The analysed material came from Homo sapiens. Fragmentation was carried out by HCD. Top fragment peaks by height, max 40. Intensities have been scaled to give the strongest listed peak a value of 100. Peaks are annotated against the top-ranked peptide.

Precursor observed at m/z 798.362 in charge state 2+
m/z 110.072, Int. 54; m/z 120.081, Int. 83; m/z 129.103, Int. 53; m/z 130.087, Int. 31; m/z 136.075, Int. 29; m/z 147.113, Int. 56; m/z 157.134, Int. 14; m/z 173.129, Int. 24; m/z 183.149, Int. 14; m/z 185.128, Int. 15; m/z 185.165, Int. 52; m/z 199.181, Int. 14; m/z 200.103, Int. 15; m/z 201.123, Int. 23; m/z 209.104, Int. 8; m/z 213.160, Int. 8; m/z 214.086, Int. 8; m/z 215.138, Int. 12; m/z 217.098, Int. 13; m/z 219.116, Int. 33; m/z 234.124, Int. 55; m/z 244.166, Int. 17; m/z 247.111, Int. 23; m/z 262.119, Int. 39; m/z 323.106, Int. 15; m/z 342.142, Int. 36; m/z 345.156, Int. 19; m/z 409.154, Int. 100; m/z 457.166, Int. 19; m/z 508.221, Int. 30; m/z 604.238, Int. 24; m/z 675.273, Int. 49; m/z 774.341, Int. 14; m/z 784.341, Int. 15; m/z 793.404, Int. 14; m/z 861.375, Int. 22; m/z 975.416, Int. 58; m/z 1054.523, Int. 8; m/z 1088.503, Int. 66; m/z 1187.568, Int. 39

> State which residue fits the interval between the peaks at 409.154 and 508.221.
The gap is 99.067, which matches valine (V), residue mass 99.068.

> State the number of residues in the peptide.
It has 14 residues.

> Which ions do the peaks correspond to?
342.142: y3, 457.166: y4, 604.238: y5, 675.273: y6, 774.341: y7, 861.375: y8, 975.416: y9, 1088.503: y10, 1187.568: y11, 262.119: b2, 409.154: b3, 508.221: b4, 345.156: b3-CH4SO, 234.124: a2, 185.165: VI-CO internal, 209.104: HA internal, 213.160: VI internal, 219.116: M(+15.99)V-CO internal, 247.111: M(+15.99)V internal, 110.072: imm H, 120.081: imm F

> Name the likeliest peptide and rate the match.
NFM(+15.99)VINSVAFDHAD, 99%

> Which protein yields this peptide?
Homogentisate 1,2-dioxygenase (HGD, Q93099), residues 281 to 294.

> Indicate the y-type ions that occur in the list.
y3, y4, y5, y6, y7, y8, y9, y10 and y11.